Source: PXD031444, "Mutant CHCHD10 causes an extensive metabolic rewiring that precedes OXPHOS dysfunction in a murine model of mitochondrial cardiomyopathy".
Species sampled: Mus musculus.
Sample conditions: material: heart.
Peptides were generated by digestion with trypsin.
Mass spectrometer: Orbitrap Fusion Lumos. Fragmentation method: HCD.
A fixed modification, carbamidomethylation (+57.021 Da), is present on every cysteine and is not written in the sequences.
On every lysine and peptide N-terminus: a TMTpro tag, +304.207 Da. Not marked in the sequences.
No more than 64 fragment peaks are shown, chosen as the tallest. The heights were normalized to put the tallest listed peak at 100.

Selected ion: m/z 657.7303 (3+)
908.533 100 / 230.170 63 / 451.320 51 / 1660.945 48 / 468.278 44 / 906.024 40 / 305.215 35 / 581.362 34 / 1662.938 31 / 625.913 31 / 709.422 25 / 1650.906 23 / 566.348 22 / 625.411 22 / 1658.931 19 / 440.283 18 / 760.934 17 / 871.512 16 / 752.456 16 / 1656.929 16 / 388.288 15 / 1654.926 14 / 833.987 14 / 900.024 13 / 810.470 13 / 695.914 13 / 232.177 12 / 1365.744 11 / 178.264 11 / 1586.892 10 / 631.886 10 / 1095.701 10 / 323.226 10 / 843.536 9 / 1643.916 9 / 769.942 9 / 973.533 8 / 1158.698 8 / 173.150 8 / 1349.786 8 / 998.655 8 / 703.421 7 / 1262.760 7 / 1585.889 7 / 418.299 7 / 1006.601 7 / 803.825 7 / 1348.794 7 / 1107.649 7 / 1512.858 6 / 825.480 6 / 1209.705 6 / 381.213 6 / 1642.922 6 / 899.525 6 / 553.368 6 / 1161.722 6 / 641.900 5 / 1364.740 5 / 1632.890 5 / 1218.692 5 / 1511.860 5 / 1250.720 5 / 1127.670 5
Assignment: YLQTYKDK
Confidence in the match: 99%
Not ruled out: none in contention
Modifications: only the fixed ones | Monoisotopic mass: 1970.1658 Da | Mass error: +1.6 ppm | Bond coverage: 7 of 7 | Source protein: Sarcalumenin (Srl, Q7TQ48) | Protein's organism: Mus musculus | Observed mass: 1970.169 Da | Order taken from the database: none
Matched peaks: 451.320 (y1); 566.348 (y2); 998.655 (y3); 1161.722 (y4); 1262.760 (y5); 631.886 (y5^2); 695.914 (y6^2); 752.456 (y7^2); 468.278 (b1); 581.362 (b2); 709.422 (b3); 810.470 (b4); 973.533 (b5); 703.421 (b6^2); 760.934 (b7^2); 440.283 (a1); 553.368 (a2); 825.480 (int. QTYK); 305.215 (whole tag)